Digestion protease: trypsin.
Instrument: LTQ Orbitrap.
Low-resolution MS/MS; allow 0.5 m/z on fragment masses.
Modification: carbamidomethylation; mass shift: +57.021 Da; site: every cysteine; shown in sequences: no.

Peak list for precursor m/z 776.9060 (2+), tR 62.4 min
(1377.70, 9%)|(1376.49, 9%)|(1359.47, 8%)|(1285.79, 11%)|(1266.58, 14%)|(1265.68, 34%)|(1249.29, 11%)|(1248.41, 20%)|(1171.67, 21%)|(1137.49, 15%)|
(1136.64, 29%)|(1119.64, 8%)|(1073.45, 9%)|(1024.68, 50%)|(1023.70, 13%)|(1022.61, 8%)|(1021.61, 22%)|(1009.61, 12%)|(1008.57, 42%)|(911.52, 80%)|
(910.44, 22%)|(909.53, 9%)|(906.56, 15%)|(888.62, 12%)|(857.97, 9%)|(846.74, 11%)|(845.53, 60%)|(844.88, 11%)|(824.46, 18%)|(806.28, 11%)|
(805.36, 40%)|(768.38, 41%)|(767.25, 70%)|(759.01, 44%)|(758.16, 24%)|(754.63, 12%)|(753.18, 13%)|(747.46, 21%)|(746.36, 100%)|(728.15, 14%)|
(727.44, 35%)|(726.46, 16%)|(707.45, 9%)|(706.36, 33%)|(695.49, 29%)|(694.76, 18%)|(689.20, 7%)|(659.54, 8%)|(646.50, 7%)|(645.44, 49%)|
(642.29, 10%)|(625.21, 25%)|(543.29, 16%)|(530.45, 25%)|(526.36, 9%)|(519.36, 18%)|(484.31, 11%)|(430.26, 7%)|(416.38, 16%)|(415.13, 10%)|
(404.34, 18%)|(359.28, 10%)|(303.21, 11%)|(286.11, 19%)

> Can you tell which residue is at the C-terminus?
Arginine, written R.

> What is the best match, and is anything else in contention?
{"VPANFISEGLDQTR[Label:13C(6)]": "99%"}

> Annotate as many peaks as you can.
{"b6": 642.29, "y6": 695.49, "y13^2": 727.44, "y7": 824.46, "y8": 911.52, "y9": 1024.68, "y10": 1171.67, "y11": 1285.79}

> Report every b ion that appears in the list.
b6.

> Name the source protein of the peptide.
Isoleucine--tRNA ligase, cytoplasmic (ILS1, P09436), residues 554 to 567.